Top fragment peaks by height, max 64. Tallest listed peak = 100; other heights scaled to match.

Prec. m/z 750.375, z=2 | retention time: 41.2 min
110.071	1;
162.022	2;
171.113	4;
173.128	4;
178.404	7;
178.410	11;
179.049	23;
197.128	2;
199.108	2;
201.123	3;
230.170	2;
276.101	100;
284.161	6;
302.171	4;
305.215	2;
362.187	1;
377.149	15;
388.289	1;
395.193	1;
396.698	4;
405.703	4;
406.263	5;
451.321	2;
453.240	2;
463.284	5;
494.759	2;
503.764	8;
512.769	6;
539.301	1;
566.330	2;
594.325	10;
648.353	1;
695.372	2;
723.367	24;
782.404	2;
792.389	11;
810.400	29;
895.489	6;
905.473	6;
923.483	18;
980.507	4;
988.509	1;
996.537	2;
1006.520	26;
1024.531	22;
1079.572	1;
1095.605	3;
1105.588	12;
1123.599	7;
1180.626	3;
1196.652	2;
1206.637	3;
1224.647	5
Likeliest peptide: [TMTpro]-TGMESLTVTPC[Carbamidomethyl], 99%
Elemental formula: C56[13C]7H107N13[15N]2O22S2; Share of listed intensity explained: 84%; Cleavages seen: 10 of 10; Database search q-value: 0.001; Species: Homo sapiens; Cleavage: one end was not made by the enzyme; Order taken from the database: none
Fragment matches:
- 171.113: int TP-28
- 173.128: int SL-28
- 179.049: y1
- 199.108: int TP
- 201.123: int SL
- 276.101: y2
- 284.161: int SLT-18
- 302.171: int SLT
- 305.215: intact tag
- 377.149: y3
- 406.263: b1
- 463.284: b2
- 566.330: a3
- 594.325: b3
- 695.372: a4
- 723.367: b4
- 782.404: a5
- 792.389: b5-18
- 810.400: b5
- 895.489: a6
- 905.473: b6-18
- 923.483: b6
- 996.537: a7
- 1006.520: b7-18
- 1024.531: b7
- 1095.605: a8
- 1105.588: b8-18
- 1123.599: b8
- 1196.652: a9
- 1206.637: b9-18
- 1224.647: b9

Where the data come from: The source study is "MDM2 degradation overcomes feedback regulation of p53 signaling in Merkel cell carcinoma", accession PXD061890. The sample was taken from Homo sapiens. Proteolysis was carried out with trypsin. MS2 spectra: HCD, acquired on Orbitrap Fusion Lumos.